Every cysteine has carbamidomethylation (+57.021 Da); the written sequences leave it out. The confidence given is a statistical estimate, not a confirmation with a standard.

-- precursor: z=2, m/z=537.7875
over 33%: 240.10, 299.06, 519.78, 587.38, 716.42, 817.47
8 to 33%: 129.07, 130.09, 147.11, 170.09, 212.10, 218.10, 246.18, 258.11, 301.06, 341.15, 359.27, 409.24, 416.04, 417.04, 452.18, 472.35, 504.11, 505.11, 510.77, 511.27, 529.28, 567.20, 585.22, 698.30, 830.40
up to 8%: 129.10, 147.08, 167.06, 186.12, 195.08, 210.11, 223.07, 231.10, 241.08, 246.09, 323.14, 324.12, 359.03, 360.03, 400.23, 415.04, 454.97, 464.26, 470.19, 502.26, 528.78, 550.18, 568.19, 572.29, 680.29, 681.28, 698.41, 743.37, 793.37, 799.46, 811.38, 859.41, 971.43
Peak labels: [(147.11, "y1"), (246.18, "y2"), (359.27, "y3"), (472.35, "y4"), (587.38, "y5"), (716.42, "y6"), (817.47, "y7"), (409.24, "y7^2+"), (258.11, "b2"), (129.10, "y1-H2O"), (130.09, "y1-NH3"), (698.41, "y6-H2O"), (799.46, "y7-H2O"), (400.23, "y7-H2O^2+"), (464.26, "y8-H2O^2+"), (240.10, "b2-H2O"), (241.08, "b2-NH3"), (341.15, "b3-H2O"), (470.19, "b4-H2O"), (585.22, "b5-H2O"), (698.30, "b6-H2O"), (811.38, "b7-H2O"), (528.78, "precursor-H2O^2+"), (529.28, "precursor-NH3^2+"), (231.10, "int. TQ[Deamidated]")]
Peptide call: EQTQ[Deamidated]DLIVK, 0.99
PTMs: deamidation on Q4
Chemical formula: C46H79N11O18
Monoisotopic mass: 1073.5605 Da
Intensity explained: 55%
Cleavages seen: 7 of 8

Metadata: This sample is of Homo sapiens origin. Peptides were produced with trypsin as the protease. MS/MS fragmentation: HCD.